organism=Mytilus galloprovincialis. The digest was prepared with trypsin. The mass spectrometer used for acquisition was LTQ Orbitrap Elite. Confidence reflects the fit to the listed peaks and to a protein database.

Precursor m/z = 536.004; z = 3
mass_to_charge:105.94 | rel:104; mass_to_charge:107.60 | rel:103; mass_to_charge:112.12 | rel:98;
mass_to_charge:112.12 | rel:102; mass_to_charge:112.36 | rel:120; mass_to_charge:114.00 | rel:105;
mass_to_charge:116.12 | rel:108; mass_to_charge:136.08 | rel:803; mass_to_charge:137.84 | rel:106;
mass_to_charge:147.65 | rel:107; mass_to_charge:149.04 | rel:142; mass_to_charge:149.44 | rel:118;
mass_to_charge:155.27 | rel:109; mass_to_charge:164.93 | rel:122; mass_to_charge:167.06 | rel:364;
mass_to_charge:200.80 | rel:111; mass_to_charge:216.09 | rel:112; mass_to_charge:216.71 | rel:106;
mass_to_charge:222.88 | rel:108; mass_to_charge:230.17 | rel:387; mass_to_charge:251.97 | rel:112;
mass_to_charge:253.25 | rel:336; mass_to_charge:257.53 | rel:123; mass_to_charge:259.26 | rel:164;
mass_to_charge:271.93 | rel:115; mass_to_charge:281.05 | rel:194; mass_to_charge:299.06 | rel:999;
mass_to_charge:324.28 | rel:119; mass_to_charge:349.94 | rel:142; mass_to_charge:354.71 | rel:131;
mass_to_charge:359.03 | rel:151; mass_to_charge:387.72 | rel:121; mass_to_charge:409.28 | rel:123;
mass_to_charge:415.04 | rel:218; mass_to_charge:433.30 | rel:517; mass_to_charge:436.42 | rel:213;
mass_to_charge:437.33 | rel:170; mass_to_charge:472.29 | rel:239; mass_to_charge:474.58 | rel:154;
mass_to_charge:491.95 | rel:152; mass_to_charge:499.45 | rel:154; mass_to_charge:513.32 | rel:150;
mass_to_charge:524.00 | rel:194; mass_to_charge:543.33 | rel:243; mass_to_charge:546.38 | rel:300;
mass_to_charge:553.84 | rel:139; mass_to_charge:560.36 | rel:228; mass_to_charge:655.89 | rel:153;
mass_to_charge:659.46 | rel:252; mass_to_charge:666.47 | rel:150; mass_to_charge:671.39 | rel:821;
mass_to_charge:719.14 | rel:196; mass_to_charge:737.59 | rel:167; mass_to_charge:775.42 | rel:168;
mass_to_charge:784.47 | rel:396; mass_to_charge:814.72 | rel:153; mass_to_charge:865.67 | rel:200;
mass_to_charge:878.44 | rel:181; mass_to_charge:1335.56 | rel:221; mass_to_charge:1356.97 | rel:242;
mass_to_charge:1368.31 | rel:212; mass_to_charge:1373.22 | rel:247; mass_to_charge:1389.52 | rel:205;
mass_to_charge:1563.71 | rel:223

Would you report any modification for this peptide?
Yes, it carries a TMT 6/10/11-plex tag on the N-terminus and a TMT 6/10/11-plex tag on K10.

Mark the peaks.
  433.30 y_2
  546.38 y_3
  659.46 y_4
  472.29 b_2
  543.33 b_3
  671.39 b_4
  784.47 b_5
  136.08 immonium Y
  230.17 tag ion

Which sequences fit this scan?
1. (tmt)-IEAQIYLLGK(tmt): very high, 99%

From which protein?
Elongation factor Tu, mitochondrial (MGAL_10B052720, A0A8B6EGY0), residues 346 to 355.

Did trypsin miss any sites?
No missed cleavages.